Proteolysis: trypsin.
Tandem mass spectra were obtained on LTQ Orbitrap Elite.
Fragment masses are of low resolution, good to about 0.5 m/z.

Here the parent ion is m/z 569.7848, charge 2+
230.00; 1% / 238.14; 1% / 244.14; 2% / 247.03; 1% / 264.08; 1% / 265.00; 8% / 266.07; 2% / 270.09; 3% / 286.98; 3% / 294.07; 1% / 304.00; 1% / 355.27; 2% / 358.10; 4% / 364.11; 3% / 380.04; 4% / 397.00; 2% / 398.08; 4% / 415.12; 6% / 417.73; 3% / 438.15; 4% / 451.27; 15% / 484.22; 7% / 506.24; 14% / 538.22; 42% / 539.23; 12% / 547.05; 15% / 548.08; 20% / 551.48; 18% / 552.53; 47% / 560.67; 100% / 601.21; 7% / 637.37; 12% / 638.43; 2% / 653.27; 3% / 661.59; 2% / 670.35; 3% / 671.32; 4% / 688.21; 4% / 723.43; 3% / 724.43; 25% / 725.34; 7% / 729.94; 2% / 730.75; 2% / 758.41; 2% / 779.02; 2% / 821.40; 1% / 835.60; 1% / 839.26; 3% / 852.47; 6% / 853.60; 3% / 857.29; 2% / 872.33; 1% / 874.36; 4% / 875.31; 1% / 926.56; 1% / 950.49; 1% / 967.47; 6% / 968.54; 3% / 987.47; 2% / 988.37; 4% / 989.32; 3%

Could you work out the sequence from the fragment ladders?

The neutral mass calculated from the precursor m/z 569.7848 and charge 2+ is 1137.555 Da.

In the y series, reading runs from the C-terminus and begins at water plus a proton (19.018):
y2 265.00: +245.98 = tentatively D + M, or F + V, or M(+15.99) + V, order unknown
y3 364.11: +99.11 = V
y4 451.27: +87.16 = S
y5 538.22: +86.95 = S
y6 637.37: +99.15 = V
y7 724.43: +87.06 = S
y8 852.47: +128.04 = K/Q
y9 967.47: +115.00 = D
Delta mass, final y ion to intact peptide (MH+): 171.09 = tentatively G + N, order unknown

In the b series, reading runs from the N-terminus and begins at a proton (1.007):
b(n) 286.98: +285.97 = an open gap
b(n) 415.12: +128.14 = K/Q
b(n) 601.21: +186.09 = tentatively W, or A + D, or E + G, or S + V, order unknown
b(n) 688.21: +87.00 = S
b(n) 874.36: +186.15 = tentatively W, or A + D, or E + G, or S + V, order unknown
b(n) 988.37: +114.01 = N
The whole peptide (MH+ - H2O) lies 132.18 above the last b ion, matching an open gap

Combined: [171.09]D(K/Q)SVSSVN[132.18]. These steps give only the mass of each gap.

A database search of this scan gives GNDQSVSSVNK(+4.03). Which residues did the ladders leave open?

171.09 = GN (calculated 171.064)
132.18 = K(+4.03) (calculated 132.120)
Its calculated mass is 1137.556 Da, and the precursor gives 1137.555.

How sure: near certain, 99%
Peak labels: {"y2": 265.00, "y3": 364.11, "y4": 451.27, "y5": 538.22, "y6": 637.37, "y7": 724.43, "y8": 852.47, "y9": 967.47, "b3": 286.98, "b4": 415.12, "b6": 601.21, "b7": 688.21, "b9": 874.36, "b10": 988.37, "b3-NH3": 270.09, "b4-NH3": 398.08, "b7-H2O": 670.35, "b7-NH3": 671.32, "p-H2O^2": 560.67, "y5 M+1": 539.23, "y6 M+1": 638.43, "y7 M+1": 725.34, "y8 M+1": 853.60, "b9 M+1": 875.31, "y9 M+1": 968.54}